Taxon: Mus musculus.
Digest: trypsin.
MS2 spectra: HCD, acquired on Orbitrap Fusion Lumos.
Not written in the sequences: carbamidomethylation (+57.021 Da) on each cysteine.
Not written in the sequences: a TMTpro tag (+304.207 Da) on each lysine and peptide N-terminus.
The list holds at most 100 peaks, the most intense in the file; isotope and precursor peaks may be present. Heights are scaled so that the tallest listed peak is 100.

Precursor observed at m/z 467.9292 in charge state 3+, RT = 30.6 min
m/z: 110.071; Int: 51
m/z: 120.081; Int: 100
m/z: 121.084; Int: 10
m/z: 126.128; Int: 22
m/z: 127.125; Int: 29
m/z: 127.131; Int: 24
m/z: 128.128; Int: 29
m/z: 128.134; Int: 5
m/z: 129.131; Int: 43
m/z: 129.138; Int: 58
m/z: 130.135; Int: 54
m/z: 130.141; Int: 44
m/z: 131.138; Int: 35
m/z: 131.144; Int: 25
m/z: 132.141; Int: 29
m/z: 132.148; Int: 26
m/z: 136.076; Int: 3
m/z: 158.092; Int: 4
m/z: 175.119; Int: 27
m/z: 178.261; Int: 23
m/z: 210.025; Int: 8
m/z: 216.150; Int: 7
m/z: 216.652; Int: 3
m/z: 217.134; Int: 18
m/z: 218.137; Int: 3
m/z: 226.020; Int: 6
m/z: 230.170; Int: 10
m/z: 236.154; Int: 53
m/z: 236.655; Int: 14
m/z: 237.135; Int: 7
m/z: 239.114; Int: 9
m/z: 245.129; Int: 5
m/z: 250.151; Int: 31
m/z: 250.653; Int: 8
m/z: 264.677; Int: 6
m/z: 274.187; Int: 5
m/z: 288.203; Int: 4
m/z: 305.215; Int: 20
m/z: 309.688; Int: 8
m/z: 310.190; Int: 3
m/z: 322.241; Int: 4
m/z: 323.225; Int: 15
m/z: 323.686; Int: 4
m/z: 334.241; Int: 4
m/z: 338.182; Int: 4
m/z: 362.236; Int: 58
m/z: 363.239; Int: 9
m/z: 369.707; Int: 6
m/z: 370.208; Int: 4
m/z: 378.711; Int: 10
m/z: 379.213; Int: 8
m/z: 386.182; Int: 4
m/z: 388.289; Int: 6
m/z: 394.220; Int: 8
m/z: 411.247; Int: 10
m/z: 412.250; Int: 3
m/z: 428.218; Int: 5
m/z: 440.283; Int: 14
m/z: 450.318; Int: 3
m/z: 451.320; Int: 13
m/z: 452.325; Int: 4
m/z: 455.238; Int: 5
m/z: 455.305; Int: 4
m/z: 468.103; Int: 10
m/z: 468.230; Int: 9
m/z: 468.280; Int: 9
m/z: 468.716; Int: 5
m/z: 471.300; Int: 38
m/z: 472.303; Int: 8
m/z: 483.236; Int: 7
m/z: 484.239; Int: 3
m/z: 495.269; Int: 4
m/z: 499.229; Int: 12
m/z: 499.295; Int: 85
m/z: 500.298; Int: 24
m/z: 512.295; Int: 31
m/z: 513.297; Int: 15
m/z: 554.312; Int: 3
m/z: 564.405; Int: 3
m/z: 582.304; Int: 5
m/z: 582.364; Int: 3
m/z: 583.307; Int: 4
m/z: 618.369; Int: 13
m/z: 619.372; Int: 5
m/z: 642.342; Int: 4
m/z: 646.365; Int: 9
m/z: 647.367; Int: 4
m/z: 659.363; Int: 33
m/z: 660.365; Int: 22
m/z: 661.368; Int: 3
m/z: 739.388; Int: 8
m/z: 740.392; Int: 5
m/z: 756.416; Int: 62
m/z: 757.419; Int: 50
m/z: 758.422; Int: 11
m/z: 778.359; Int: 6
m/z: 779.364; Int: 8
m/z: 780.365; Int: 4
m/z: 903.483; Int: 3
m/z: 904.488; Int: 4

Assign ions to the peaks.
110.071 = Imm-H, 120.081 = Imm-F, 121.084 = Imm-F isotope, 126.128 = reporter, 127.125 = reporter, 127.131 = reporter, 128.128 = reporter, 128.134 = reporter, 129.131 = reporter, 129.138 = reporter, 130.135 = reporter, 130.141 = reporter, 131.138 = reporter, 131.144 = reporter, 132.141 = reporter, 132.148 = reporter, 158.092 = y1-NH3+, 175.119 = y1+, 217.134 = internal FP-CO, 218.137 = internal FP-CO isotope, 237.135 = internal HV, 239.114 = internal TH, 245.129 = internal FP, 250.151 = b2++, 250.653 = b2++ isotope, 274.187 = y2+, 305.215 = whole tag, 323.686 = b3++, 334.241 = a1+, 338.182 = internal THV, 362.236 = b1+, 363.239 = b1+ isotope, 369.707 = y6-H2O++, 370.208 = y6-H2O++ isotope, 378.711 = y6++, 379.213 = y6++ isotope, 386.182 = internal FTH, 394.220 = y3-NH3+, 411.247 = y3+, 412.250 = y3+ isotope, 471.300 = a2+, 472.303 = a2+ isotope, 483.236 = internal PFTH, 484.239 = internal PFTH isotope, 495.269 = y4-NH3+, 499.295 = b2+, 500.298 = b2+ isotope, 512.295 = y4+, 513.297 = y4+ isotope, 582.304 = internal PFTHV, 618.369 = a3+, 619.372 = a3+ isotope, 642.342 = y5-NH3+, 646.365 = b3+, 647.367 = b3+ isotope, 659.363 = y5+, 660.365 = y5+ isotope, 661.368 = y5+ 2nd isotope, 739.388 = y6-NH3+, 740.392 = y6-NH3+ isotope, 756.416 = y6+, 757.419 = y6+ isotope, 758.422 = y6+ 2nd isotope, 903.483 = y7+

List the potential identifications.
GHFPFTHVR
How sure: near certain